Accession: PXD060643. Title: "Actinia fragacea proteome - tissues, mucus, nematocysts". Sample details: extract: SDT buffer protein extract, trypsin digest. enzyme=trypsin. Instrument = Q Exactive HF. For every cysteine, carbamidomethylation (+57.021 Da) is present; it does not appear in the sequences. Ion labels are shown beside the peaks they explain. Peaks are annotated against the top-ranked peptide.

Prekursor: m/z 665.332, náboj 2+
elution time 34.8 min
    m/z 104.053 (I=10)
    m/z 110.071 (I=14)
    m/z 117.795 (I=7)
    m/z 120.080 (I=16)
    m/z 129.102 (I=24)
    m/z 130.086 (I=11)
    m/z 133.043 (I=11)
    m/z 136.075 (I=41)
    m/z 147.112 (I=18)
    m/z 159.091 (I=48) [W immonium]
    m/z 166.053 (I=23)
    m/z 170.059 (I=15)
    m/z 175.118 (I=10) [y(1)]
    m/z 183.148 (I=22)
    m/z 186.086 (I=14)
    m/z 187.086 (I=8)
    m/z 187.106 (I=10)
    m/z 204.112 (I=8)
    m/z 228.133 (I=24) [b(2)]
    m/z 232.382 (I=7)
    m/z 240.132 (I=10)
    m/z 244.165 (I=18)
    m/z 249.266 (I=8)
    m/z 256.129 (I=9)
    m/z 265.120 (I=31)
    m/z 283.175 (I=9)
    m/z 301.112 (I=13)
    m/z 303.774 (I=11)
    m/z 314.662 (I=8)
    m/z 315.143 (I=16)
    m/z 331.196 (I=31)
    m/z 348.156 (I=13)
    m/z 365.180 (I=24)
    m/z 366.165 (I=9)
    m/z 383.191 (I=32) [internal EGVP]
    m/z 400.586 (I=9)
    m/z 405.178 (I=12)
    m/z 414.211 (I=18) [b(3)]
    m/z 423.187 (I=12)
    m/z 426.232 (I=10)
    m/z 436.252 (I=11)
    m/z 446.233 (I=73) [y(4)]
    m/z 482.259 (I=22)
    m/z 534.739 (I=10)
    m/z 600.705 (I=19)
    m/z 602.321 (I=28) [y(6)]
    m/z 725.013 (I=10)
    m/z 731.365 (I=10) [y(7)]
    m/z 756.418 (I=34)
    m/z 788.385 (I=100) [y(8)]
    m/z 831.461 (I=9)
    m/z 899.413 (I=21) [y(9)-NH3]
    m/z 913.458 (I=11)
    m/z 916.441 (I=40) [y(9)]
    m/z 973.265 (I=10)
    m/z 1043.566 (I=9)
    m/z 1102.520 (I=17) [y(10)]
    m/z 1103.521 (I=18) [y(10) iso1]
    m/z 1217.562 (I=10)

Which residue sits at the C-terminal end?
That is arginine (R).

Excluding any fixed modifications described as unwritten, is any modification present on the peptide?
Modifications to report: none.

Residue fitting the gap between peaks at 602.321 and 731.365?
Taking the difference yields 129.044, in agreement with glutamate (E), residue mass 129.043.

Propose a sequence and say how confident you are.
1. INWQGEGVPSSR (prob. 99%)

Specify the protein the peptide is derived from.
Drebrin-like protein B (LOC116297894, A0A6P8I2N6, Actinia tenebrosa), residues 82 to 93.

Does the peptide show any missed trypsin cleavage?
Zero missed sites.